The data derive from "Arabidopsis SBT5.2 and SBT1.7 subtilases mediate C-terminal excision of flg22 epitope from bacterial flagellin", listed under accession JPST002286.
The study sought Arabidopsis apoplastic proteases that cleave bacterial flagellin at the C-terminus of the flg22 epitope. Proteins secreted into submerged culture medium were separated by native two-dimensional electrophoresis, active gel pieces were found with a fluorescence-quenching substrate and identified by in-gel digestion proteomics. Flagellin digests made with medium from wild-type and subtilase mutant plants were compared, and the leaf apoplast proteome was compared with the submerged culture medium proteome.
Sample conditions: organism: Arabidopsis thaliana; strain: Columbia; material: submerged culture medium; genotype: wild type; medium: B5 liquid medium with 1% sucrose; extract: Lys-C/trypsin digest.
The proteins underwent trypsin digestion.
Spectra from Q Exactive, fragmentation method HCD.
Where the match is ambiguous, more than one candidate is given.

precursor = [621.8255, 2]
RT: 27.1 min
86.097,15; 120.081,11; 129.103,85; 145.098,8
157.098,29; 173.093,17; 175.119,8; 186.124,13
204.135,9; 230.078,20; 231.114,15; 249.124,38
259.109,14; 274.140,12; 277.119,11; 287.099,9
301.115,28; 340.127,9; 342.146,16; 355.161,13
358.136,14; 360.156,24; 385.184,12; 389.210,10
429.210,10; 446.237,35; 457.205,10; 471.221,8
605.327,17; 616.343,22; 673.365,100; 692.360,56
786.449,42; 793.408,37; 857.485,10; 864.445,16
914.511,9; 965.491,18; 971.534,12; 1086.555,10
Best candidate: GVDGGAIGGIGGGAGK 0.99
Calculated mass: 1241.6364 Da
Mass error: +0.0 ppm
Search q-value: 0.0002
Residues whose order the peaks leave open: G1-V2, G9-I10, G11-A14, G15-K16
Assignments:
86.097,15 = imm. L/I; 120.081,11 = n/a; 129.103,85 = a2; 145.098,8 = n/a
157.098,29 = b2; 173.093,17 = n/a; 175.119,8 = n/a; 186.124,13 = y2-H2O
204.135,9 = y2; 230.078,20 = int(DGG); 231.114,15 = n/a; 249.124,38 = n/a
259.109,14 = n/a; 274.140,12 = n/a; 277.119,11 = n/a; 287.099,9 = n/a
301.115,28 = int(DGGA); 340.127,9 = n/a; 342.146,16 = n/a; 355.161,13 = n/a
358.136,14 = n/a; 360.156,24 = n/a; 385.184,12 = n/a; 389.210,10 = n/a
429.210,10 = y6-NH3; 446.237,35 = y6; 457.205,10 = b6; 471.221,8 = n/a
605.327,17 = n/a; 616.343,22 = y8; 673.365,100 = y9; 692.360,56 = n/a
786.449,42 = y10; 793.408,37 = n/a; 857.485,10 = y11; 864.445,16 = n/a
914.511,9 = y12; 965.491,18 = n/a; 971.534,12 = y13; 1086.555,10 = y14